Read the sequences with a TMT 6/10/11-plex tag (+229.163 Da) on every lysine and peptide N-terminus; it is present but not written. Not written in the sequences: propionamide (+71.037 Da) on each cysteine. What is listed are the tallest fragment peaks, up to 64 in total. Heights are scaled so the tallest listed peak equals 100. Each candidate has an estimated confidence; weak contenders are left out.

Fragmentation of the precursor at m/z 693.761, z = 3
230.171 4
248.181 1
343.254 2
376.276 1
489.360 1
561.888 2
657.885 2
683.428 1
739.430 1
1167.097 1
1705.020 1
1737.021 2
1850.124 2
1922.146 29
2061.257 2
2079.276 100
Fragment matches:
m/z 376.276: y1
m/z 489.360: y2
m/z 561.888: y5++
m/z 683.428: y7++
m/z 1737.021: y10
m/z 343.254: b1
m/z 657.885: b7++
m/z 2079.276: precursor
m/z 230.171: tag ion
Peptide matches: {"LIEENEKYILK": "90%"}
Elemental formula: C88[13C]12H166N17[15N]3O26 | Calculated monoisotopic mass: 2078.2596 Da | Backbone bonds with an ion: 6 of 10 | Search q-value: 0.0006 | Protein match: Neural cell adhesion molecule 2 (Ncam2, O35136) | Protein positions: 250-260 | Organism: Mus musculus | Observed mass: 2078.261 Da | Order not fixed by the main ion series: I2-E4, N5-E6, Y8-I9

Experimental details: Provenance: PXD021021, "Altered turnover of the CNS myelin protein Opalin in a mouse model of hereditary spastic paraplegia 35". The sample analysed here came from Mus musculus. Experimental condition: material: brain myelin; mixed conditions: wild type and FA2H knockout at 6, 13 and 17 months. Proteins were digested with trypsin. Acquired on LTQ Orbitrap Velos. Charge deconvolution was applied to those fragments whose charge was readable.